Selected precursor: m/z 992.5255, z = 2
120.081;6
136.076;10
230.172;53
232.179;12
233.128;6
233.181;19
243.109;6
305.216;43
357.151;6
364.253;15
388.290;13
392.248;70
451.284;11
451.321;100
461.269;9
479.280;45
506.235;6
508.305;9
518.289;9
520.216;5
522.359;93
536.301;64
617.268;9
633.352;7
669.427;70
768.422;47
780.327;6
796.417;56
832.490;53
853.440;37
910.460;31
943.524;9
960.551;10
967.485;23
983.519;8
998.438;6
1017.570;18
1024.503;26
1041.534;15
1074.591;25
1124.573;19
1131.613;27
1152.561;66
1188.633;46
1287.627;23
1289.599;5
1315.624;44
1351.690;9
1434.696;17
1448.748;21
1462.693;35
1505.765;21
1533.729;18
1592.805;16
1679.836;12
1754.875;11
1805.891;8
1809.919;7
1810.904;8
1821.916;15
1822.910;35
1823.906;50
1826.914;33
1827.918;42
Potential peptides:
1. [+304.2071]-SSGPYGGGGQYFAK[+304.2071], probability 99%
Modifications: a TMTpro tag on the N-terminus and a TMTpro tag on K14
Chemical formula: C78[13C]14H136N18[15N]4O26
Theoretical neutral mass: 1983.0347 Da
Mass error: +0.9 ppm
Explained intensity: 77%
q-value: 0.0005
Observed mass: 1983.036 Da
Residues whose order the peaks leave open: none
Fragment annotation:
- 451.321: y1
- 522.359: y2
- 392.248: b1
- 669.427: y3
- 1152.561: b10
- 536.301: b3
- 796.417: b5
- 832.490: y4
- 768.422: a5
- 1188.633: y9
- 479.280: b2
- 1315.624: b11
- 305.216: cleaved tag
- 853.440: b6
- 1462.693: b12
- 910.460: b7
- 1131.613: y8
- 1024.503: b9
- 1074.591: y7
- 967.485: b8
- 1287.627: a11
- 1448.748: y11
- 1505.765: y12
- 1124.573: a10
- 1533.729: b13
- 1017.570: y6
- 1434.696: a12
- 1592.805: y13
- 364.253: a1
- 451.284: a2
- 960.551: y5
- 136.076: Imm-Y
- 1351.690: y10
- 943.524: y5-NH3
- 461.269: b2-H2O
- 518.289: b3-H2O
- 508.305: a3
- 983.519: p-H2O++
- 633.352: b4
- 120.081: Imm-F
- 243.109: GGQ internal

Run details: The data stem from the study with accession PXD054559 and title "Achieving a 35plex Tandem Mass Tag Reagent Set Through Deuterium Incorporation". Taxonomy: Homo sapiens. Experimental condition: material: cells. Protein digestion was performed with trypsin. Fragmentation was carried out by HCD.